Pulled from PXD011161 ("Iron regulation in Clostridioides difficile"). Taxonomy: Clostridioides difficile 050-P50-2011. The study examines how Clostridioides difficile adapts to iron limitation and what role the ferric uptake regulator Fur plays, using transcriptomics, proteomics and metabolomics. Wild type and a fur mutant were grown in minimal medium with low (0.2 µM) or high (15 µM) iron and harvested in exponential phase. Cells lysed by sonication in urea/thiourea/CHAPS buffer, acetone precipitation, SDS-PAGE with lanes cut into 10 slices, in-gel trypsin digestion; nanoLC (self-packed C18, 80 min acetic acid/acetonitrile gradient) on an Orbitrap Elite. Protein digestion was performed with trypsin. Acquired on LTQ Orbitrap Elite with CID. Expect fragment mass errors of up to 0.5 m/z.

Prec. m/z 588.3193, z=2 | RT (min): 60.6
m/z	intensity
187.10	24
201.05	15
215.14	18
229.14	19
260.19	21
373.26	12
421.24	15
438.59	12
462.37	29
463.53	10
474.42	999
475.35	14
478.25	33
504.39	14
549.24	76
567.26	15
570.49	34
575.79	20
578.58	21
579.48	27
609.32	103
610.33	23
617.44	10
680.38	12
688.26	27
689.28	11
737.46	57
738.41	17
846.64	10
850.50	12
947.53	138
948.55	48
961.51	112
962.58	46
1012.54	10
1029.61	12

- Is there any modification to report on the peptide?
  None to report.

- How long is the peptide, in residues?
  Length: 11 residues.

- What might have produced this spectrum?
  EVPLGAFSDIK (firm)

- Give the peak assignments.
  y9++ = 474.42, y9 = 947.53, y5 = 609.32, b6-H2O = 549.24, y7 = 737.46, y9 iso1 = 948.55, b5-H2O = 478.25, y4 = 462.37, precursor-H2O++ = 579.48, y5 iso1 = 610.33, y2 = 260.19, y7 iso1 = 738.41, y4 iso1 = 463.53